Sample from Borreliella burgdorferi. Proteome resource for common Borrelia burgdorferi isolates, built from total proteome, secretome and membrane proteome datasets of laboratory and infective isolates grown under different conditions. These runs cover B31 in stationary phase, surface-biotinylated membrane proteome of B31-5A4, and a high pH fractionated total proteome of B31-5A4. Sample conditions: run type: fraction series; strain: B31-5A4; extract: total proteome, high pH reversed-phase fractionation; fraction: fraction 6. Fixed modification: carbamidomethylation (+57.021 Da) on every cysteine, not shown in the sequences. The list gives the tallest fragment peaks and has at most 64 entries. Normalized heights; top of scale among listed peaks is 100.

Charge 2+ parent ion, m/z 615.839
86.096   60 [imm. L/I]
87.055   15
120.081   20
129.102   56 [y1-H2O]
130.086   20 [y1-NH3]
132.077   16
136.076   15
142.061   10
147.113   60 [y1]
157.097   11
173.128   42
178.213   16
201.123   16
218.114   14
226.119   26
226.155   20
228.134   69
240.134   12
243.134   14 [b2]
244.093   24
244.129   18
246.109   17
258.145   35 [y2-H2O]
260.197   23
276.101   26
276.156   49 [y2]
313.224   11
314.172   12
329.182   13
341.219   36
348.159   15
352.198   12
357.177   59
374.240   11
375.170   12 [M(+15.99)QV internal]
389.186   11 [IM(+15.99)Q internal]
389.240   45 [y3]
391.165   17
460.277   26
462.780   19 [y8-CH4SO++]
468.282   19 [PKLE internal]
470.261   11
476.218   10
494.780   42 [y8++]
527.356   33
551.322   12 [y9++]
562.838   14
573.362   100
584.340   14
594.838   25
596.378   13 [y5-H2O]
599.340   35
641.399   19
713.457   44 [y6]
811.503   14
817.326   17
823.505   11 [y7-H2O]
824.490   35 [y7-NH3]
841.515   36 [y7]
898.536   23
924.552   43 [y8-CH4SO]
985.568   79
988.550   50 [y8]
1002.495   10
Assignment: (+42.01)-SIM(+15.99)QVPKLEK, probability 0.99
PTMs: acetylation on the N-terminus and oxidation on M3 | Formula: C54H95N13O17S | Calculated monoisotopic mass: 1229.6690 Da | Share of listed intensity explained: 40% | Order not fixed by the main ion series: V5-K7